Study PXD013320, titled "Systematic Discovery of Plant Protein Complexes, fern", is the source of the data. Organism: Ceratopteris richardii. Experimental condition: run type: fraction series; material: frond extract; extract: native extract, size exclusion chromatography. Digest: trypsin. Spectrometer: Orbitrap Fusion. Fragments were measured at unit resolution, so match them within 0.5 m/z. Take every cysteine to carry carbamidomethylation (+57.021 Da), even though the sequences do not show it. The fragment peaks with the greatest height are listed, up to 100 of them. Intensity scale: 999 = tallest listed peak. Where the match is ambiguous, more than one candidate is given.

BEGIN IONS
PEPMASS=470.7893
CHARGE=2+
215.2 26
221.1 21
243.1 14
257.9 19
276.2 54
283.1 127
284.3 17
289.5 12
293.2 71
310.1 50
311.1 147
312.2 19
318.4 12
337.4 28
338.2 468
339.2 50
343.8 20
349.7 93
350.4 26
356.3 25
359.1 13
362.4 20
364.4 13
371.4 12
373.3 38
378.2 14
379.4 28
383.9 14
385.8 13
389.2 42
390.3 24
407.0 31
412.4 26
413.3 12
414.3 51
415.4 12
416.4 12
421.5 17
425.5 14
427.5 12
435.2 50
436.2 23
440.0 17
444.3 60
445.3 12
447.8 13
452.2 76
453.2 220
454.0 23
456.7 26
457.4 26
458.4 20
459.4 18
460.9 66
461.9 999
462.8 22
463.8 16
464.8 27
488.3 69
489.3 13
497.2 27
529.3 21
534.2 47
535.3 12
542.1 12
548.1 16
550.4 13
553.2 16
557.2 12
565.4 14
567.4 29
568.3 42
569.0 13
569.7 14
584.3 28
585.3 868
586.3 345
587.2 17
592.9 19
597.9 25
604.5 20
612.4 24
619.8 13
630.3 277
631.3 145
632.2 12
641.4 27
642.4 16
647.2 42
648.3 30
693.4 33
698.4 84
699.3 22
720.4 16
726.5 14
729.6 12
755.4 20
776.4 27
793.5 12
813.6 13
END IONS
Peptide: EILPVLEK
Assignment confidence: firm, 99%
Modifications: none
Elemental formula: C44H77N9O13
Matched intensity: 59%
Backbone bonds with an ion: 5 of 7
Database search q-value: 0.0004
Protein match: Uncharacterized protein (KP509_01G061000, A0A8T2VDJ4)
Residues: 294-301
Organism: Ceratopteris richardii
Measured neutral mass: 939.564 Da
Stretches of unproven order: E1-I2, E7-K8
Annotated peaks:
y2 276.2
b3-H2O 338.2
y6^2+ 349.7
b3 356.3
y3 389.2
b4-H2O 435.2
b4 453.2
b4 13C 454.0
precursor-H2O^2+ 461.9
y4 488.3
y4 13C 489.3
b5-H2O 534.2
b5-H2O 13C 535.3
y5-NH3 568.3
y5 585.3
y5 13C 586.3
y6 698.4
y6 13C 699.3
b7-H2O 776.4